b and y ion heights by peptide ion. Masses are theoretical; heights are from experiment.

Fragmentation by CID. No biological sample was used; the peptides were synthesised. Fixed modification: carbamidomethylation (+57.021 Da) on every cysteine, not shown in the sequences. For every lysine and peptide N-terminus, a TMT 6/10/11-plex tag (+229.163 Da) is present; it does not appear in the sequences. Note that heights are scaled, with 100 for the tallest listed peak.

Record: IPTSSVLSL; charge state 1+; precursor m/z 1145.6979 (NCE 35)
[343.254, 9] b(1), [440.307, 1] b(2), [541.355, 4] b(3), [628.387, 3] b(4), [715.419, 18] b(5), [803.451, 100] y(8), [814.487, 29] b(6), [927.571, 41] b(7), [1014.603, 48] b(8)

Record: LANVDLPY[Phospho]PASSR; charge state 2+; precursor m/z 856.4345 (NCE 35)
[262.151, 1] y(2), [343.254, 9] b(1), [349.183, 2] y(3), [414.291, 6] b(2), [517.273, 11] y(5), [528.334, 8] b(3), [543.237, 1] y(9)++, [627.403, 14] b(4), [685.311, 2] y(12)++, [742.430, 100] b(5)
[760.303, 4] y(6), [952.567, 9] b(7), [970.439, 65] y(8), [1085.466, 8] y(9), [1184.535, 5] y(10), [1195.596, 8] b(8), [1292.649, 1] b(9), [1298.578, 4] y(11), [1363.686, 3] b(10), [1369.615, 6] y(12)
[1537.750, 2] b(12)

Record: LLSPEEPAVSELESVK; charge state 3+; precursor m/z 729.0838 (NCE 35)
[376.276, 100] y(1), [456.338, 6] b(2), [475.344, 19] y(2), [543.370, 8] b(3), [562.376, 21] y(3), [644.372, 6] y(10)++, [691.419, 23] y(4), [708.893, 8] y(11)++, [769.466, 2] b(5), [773.414, 4] y(12)++
[804.503, 6] y(5), [898.508, 23] b(6), [1020.577, 2] y(7), [1066.598, 4] b(8), [1165.667, 15] b(9), [1381.741, 2] b(11)